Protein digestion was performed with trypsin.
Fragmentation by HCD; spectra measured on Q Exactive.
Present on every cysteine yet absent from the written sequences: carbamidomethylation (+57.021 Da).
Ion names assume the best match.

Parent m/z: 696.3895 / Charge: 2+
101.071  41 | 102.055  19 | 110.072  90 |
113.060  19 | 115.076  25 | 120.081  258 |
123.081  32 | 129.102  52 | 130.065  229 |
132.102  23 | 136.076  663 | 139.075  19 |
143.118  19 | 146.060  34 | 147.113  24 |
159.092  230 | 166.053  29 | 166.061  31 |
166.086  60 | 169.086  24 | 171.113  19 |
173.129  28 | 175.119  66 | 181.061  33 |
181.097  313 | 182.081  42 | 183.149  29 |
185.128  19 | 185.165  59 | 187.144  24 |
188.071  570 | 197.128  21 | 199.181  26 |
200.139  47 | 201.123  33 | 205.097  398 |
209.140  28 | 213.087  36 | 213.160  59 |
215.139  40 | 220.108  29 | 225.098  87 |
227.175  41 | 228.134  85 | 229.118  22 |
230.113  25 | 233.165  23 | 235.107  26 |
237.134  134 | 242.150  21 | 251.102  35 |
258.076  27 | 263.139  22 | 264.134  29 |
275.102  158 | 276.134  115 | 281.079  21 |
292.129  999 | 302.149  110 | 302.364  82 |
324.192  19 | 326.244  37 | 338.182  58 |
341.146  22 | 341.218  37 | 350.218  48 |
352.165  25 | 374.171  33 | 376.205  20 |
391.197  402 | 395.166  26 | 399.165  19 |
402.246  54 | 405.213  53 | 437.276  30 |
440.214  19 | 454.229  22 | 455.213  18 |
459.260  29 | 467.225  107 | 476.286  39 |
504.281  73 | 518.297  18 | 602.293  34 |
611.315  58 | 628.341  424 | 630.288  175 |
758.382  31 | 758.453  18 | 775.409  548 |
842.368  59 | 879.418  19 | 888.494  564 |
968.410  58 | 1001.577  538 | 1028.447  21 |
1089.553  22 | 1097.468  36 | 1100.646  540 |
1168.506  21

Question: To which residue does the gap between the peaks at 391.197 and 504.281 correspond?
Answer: Observed difference: 113.084. Matching residue: leucine or isoleucine (L/I). Residue mass: 113.084.

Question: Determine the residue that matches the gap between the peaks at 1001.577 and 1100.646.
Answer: Gap: 99.069 | Match: valine (V) | Residue mass: 99.068

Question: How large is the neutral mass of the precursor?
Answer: The expression (m/z − 1.00728) × 2 evaluates to 1390.764 Da.

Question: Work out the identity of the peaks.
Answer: 175.12 y1 +R, 402.25 y3 +NL, 628.34 y5 +PE, 775.41 y6 +F, 888.49 y7 +L, 1001.58 y8 +I, 1100.65 y9 +V, 292.13 b2 +YQ, 391.20 b3 +V, 504.28 b4 +I, 611.32 y5-NH3, 758.38 y6-NH3, 275.10 b2-NH3, 374.17 b3-NH3, 264.13 a2, 476.29 a4, 185.17 internal VI-CO, 199.18 internal IL-CO, 200.14 internal QV-CO, 213.16 internal VI, 227.18 internal IL, 228.13 internal QV, 326.24 internal VIL, 341.15 internal PEN, 341.22 internal QVI, 454.23 internal PENL, 101.07 imm. Q, 102.06 imm. E, 120.08 imm. F, 136.08 imm. Y

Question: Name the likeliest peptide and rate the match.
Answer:
- YQVILFPENLR	99%

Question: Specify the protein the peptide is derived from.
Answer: Uncharacterized protein (C3928_04585, A0A2S6F1K3), residues 301 to 311 (not unique: other genes encoding it, 3).

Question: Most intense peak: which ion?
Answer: That peak, m/z 292.129, is b2: the first 2 residues (YQ), charge 1+.

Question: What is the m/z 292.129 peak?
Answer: m/z 292.129 is due to b2, that is, the first 2 residues (YQ), charge 1+.

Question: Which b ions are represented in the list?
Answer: b2, b3 and b4.